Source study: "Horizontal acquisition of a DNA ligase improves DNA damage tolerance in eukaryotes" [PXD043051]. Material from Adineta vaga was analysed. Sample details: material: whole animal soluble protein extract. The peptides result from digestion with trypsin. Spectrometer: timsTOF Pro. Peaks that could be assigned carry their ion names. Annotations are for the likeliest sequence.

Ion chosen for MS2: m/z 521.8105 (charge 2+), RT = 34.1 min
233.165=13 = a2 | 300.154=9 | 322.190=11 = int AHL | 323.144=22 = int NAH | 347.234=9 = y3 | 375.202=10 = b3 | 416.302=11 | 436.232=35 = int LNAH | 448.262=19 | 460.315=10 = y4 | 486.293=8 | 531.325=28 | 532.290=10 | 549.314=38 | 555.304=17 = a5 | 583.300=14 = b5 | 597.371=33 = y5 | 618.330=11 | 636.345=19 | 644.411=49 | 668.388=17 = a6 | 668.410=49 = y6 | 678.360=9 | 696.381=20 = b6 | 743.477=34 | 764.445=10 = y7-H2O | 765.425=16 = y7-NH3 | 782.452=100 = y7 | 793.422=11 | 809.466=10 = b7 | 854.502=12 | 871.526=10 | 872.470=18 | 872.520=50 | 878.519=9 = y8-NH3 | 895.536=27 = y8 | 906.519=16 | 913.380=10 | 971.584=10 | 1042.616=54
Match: FLNAHLLSK, 0.99
Elemental formula: C49H79N13O12; Calculated monoisotopic mass: 1041.5971 Da; Error: +8.9 ppm; Bond coverage: 7 of 8; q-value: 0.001